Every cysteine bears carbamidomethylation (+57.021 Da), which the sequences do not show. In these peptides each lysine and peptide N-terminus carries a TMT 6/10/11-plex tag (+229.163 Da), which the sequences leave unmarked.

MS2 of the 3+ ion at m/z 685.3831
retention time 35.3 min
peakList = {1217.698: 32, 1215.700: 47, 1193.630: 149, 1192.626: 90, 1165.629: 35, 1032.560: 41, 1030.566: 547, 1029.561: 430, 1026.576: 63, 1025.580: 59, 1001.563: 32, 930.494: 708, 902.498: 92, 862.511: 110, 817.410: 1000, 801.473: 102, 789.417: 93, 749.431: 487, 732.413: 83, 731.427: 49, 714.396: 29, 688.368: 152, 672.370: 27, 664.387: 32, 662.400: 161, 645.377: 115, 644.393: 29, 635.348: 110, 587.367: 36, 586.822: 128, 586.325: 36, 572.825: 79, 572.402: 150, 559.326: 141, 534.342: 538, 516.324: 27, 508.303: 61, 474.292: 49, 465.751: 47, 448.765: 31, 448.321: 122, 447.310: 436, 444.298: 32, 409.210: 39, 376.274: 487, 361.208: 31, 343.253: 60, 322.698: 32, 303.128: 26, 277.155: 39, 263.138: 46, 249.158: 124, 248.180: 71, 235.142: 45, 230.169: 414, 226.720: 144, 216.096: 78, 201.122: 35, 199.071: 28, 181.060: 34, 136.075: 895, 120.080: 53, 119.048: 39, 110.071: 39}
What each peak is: {"376.274": "y1 +K", "447.310": "y2 +A", "534.342": "y3 +S", "662.400": "y4 +Q", "749.431": "y5 +S", "862.511": "y6 +I", "1025.580": "y7 +Y", "343.253": "b1 +L", "444.298": "b2 +T", "559.326": "b3 +D", "688.368": "b4 +E", "817.410": "b5 +E", "930.494": "b6 +I", "1029.561": "b7 +V", "1192.626": "b8 +Y", "516.324": "y3-H2O", "644.393": "y4-H2O", "645.377": "y4-NH3", "322.698": "y4-H2O^2+", "731.427": "y5-H2O", "789.417": "a5", "902.498": "a6", "1001.563": "a7", "201.122": "internal IS", "216.096": "internal SQ", "235.142": "internal VY-CO", "249.158": "internal YI-CO", "263.138": "internal VY", "277.155": "internal YI", "303.128": "internal SQS", "136.075": "immonium Y", "230.169": "whole tag", "448.321": "y2 isotope", "1026.576": "y7 isotope", "1030.566": "b7 isotope"}
What it could be:
1) LTDEEIVYISQSAK [high, 99%]
Mods: only the fixed ones
Molecular formula: C86[13C]8H154N18[15N]2O30
Share of listed intensity explained: 81%
Bonds covered: 13 of 13
Protein's organism: Arabidopsis thaliana
Observed mass: 2053.127 Da
Order not shown by the fragments: none

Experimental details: The sample analysed here came from Arabidopsis thaliana. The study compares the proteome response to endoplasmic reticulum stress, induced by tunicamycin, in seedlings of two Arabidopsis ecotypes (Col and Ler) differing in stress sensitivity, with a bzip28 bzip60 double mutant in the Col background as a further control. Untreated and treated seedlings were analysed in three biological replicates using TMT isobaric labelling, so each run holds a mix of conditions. The sample: material: whole seedlings. The proteins had been digested by trypsin. Acquired on Q Exactive with HCD.